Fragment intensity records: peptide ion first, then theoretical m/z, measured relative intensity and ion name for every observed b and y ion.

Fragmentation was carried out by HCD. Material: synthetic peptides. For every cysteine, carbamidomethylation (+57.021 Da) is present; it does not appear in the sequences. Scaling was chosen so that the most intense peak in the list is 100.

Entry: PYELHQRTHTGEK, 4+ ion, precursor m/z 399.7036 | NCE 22
147.113 | 6 "y1"
217.616 | 3 "y4++"
261.123 | 5 "b2"
286.145 | 1 "y5++"
319.502 | 1 "y8+++"
320.658 | 4 "b5++"
333.177 | 4 "y3"
365.188 | 4 "y9+++"
384.687 | 1 "b6++"
388.197 | 6 "b9+++"
390.166 | 7 "b3"
402.883 | 14 "y10+++"
414.720 | 2 "y7++"
421.879 | 3 "b10+++"
434.225 | 6 "y4"
440.886 | 4 "b11+++"
445.897 | 17 "y11+++"
462.738 | 1 "b7++"
478.749 | 18 "y8++"
483.901 | 31 "b12+++"
500.251 | 100 "y12+++"
503.250 | 2 "b4"
547.279 | 8 "y9++"
571.283 | 1 "y5"
581.791 | 5 "b9++"
603.821 | 12 "y10++"
640.309 | 1 "b5"
660.826 | 1 "b11++"
668.342 | 5 "y11++"
672.331 | 1 "y6"

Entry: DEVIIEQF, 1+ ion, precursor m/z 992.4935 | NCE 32
166.086 | 5 "y1"
245.077 | 43 "b2"
294.145 | 7 "y2"
344.145 | 100 "b3"
423.187 | 2 "y3"
457.229 | 41 "b4"
570.313 | 7 "b5"
699.356 | 2 "b6"

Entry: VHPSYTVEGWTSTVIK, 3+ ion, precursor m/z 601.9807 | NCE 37
147.113 | 39 "y1"
237.135 | 91 "b2"
260.197 | 45 "y2"
343.169 | 8 "b6++"
359.265 | 12 "y3"
421.219 | 9 "b4"
460.313 | 19 "y4"
547.345 | 39 "y5"
584.283 | 15 "b5"
648.393 | 100 "y6"
685.330 | 40 "b6"
784.399 | 19 "b7"
784.404 | 19 "y14++"
834.472 | 18 "y7"
891.493 | 55 "y8"
970.463 | 12 "b9"
1020.536 | 24 "y9"

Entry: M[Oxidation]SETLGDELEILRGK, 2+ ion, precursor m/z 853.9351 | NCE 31
147.113 | 6 "y1"
204.134 | 5 "y2"
235.075 | 34 "b2"
360.235 | 12 "y3"
364.117 | 25 "b3"
465.165 | 19 "b4"
473.319 | 17 "y4"
565.314 | 2 "y10++"
578.249 | 5 "b5"
586.404 | 17 "y5"
621.856 | 3 "y11++"
635.271 | 1 "b6"
672.380 | 9 "y12++"
715.446 | 19 "y6"
736.901 | 7 "y13++"
750.297 | 3 "b7"
752.372 | 1 "b13++"
780.417 | 3 "y14++"
828.530 | 15 "y7"
879.340 | 2 "b8"
957.573 | 25 "y8"
992.424 | 2 "b9"
1072.600 | 19 "y9"
1121.467 | 2 "b10"
1129.621 | 100 "y10"
1242.705 | 29 "y11"
1343.753 | 29 "y12"
1472.796 | 9 "y13"
1559.828 | 4 "y14"

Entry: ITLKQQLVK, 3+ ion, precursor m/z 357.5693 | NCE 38
147.113 | 100 "y1"
215.139 | 19 "b2"
246.181 | 43 "y2"
308.195 | 4 "y5++"
359.265 | 17 "y3"
372.242 | 9 "y6++"
487.324 | 16 "y4"
615.382 | 24 "y5"
712.435 | 5 "b6"
743.477 | 43 "y6"

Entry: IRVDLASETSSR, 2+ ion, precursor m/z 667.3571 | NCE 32
175.119 | 28 "y1"
270.192 | 20 "b2"
450.231 | 39 "y4"
484.288 | 92 "b4"
579.273 | 5 "y5"
597.372 | 6 "b5"
610.815 | 13 "y11++"
666.305 | 27 "y6"
737.342 | 30 "y7"
755.441 | 5 "b7"
850.427 | 100 "y8"
884.484 | 38 "b8"
965.453 | 29 "y9"
985.531 | 16 "b9"
1064.522 | 72 "y10"
1072.563 | 6 "b10"
1159.595 | 13 "b11"

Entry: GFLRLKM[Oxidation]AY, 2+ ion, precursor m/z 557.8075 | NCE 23
182.081 | 17 "y1"
205.097 | 5 "b2"
253.118 | 14 "y2"
400.154 | 22 "y3"
431.752 | 27 "b7++"
455.763 | 4 "y7++"
467.271 | 100 "b8++"
474.282 | 9 "b4"
528.249 | 8 "y4"
529.297 | 4 "y8++"
587.366 | 10 "b5"
641.333 | 7 "y5"
715.461 | 62 "b6"
797.434 | 4 "y6"
862.497 | 14 "b7"
910.518 | 7 "y7"